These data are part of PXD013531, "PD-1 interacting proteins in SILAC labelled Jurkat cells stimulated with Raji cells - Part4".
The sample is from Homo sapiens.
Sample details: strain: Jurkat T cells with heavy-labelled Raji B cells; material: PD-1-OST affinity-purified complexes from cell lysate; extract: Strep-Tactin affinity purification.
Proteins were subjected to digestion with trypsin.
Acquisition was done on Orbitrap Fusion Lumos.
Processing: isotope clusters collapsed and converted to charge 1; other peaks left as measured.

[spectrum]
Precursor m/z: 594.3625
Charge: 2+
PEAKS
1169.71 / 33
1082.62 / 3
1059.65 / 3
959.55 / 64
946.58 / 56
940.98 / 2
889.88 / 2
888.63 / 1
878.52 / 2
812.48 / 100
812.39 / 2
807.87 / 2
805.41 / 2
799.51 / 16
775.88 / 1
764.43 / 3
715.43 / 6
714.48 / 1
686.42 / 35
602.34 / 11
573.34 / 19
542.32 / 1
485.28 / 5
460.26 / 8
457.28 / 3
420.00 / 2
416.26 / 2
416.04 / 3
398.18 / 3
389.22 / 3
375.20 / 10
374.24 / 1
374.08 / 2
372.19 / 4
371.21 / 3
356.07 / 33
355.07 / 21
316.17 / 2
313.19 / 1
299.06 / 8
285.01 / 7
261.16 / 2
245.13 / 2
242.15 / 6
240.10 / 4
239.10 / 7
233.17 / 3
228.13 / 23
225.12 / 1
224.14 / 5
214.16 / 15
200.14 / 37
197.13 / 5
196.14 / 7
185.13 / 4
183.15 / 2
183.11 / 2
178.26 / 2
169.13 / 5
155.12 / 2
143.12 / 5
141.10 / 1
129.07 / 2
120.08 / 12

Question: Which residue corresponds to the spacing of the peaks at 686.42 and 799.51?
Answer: It works out to 113.09, which fits leucine or isoleucine (L/I) (residue mass 113.08).

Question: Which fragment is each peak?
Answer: 120.08 F immonium, 185.13 y1+, 214.16 a2+, 224.14 b2-H2O+, 225.12 b2-NH3+, 242.15 b2+, 313.19 y2+, 371.21 b3-H2O+, 372.19 b3-NH3+, 374.24 int(IFI), 389.22 b3+, 460.26 y3+, 485.28 b4-NH3+, 573.34 y4+, 686.42 y5+, 799.51 y6+, 946.58 y7+, 1059.65 y8+

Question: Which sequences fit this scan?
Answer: QIFILLFQR[Label:13C(6)15N(4)]
Confidence: very strong

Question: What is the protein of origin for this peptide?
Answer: Exportin-2 (CSE1L, P55060), residues 769 to 777.

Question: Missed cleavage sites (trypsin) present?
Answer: Missed cleavages: none.